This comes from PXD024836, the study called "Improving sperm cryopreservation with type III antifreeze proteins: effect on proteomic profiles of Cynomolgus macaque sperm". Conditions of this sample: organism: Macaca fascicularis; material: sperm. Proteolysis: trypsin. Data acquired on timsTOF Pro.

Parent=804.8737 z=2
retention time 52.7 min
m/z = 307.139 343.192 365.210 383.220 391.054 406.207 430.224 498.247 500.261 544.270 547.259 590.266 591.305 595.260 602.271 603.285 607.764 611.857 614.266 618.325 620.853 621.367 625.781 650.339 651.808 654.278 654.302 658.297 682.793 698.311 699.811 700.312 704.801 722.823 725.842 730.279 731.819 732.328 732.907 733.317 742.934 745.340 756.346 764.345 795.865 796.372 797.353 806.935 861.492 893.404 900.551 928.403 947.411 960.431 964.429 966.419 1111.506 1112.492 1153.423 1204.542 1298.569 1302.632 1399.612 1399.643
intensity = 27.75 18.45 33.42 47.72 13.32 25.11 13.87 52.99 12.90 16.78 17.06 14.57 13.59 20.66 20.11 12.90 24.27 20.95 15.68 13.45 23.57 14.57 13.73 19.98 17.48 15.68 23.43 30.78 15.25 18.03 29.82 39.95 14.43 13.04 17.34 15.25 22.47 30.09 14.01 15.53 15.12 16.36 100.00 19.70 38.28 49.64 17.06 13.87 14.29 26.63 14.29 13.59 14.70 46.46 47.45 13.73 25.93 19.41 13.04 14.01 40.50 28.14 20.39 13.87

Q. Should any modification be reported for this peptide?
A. Yes (carbamidomethylation on C13).

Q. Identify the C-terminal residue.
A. Lysine (K).

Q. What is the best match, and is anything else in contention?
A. PLTADFAEDKDVC[Carbamidomethyl]K - confident

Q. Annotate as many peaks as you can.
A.
- 307.139: y2
- 343.192: internal KDV
- 365.210: b4-H2O
- 383.220: b4
- 406.207: y3
- 498.247: b5
- 547.259: y9-H2O²⁺
- 602.271: b11²⁺
- 651.808: b12²⁺
- 699.811: y12²⁺
- 700.312: y12²⁺ M+1
- 722.823: b13-H2O²⁺
- 731.819: b13²⁺
- 756.346: y13²⁺
- 764.345: y6
- 795.865: p-H2O²⁺
- 796.372: p-NH3²⁺
- 893.404: y7
- 947.411: y8-NH3
- 960.431: b9
- 964.429: y8
- 1111.506: y9
- 1302.632: b12